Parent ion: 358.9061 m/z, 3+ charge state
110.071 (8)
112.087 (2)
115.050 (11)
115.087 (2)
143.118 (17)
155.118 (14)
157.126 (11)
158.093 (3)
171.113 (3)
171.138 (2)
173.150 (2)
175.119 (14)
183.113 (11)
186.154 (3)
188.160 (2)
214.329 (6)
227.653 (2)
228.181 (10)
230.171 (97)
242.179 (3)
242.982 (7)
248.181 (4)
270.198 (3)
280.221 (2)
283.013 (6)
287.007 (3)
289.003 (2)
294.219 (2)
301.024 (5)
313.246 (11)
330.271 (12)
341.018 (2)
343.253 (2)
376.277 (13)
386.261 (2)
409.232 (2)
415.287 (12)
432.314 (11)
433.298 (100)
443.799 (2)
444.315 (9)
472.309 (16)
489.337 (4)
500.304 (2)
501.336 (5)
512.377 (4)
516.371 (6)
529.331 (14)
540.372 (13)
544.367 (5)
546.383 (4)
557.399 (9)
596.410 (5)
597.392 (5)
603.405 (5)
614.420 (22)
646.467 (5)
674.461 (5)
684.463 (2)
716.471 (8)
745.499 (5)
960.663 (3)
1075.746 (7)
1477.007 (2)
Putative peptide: GGK[TMT6plex]GLGK[TMT6plex], near certain, 98%
Modified residues: a TMT 6/10/11-plex tag on K3 and a TMT 6/10/11-plex tag on K7
Elemental formula: C42[13C]8H89N11[15N]2O12
Monoisotopic mass: 1073.6963 Da
Mass error: +0.2 ppm
Backbone bonds with an ion: 5 of 6
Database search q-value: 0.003
Protein's organism: Homo sapiens
Neutral mass: 1073.696 Da
Order taken from the database: none
Peaks accounted for:
| m/z | ion |
|---|---|
| 376.277 | y1 |
| 433.298 | y2 |
| 546.383 | y3 |
| 603.405 | y4 |
| 960.663 | y5 |
| 115.050 | b2 |
| 472.309 | b3 |
| 529.331 | b4 |
| 415.287 | y2-18 |
| 227.653 | b3-18^2 |
| 444.315 | a3 |
| 501.336 | a4 |
| 230.171 | whole tag |

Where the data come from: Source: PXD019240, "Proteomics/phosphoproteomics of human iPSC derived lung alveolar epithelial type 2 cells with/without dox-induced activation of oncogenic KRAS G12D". Sample: Homo sapiens. Sample conditions: strain: iPSC line with NKX2-1 GFP and SFTPC tdTomato reporters; material: iPSC-derived alveolar epithelial type 2 cells; genotype: doxycycline-inducible KRAS G12D in AAVS1; extract: whole proteome; tmt mix: doxycycline vs vehicle. Protease: trypsin. Acquisition instrument: Q Exactive HF-X. Multiply charged fragments may be listed at their singly charged m/z, since the data were charge-deconvoluted.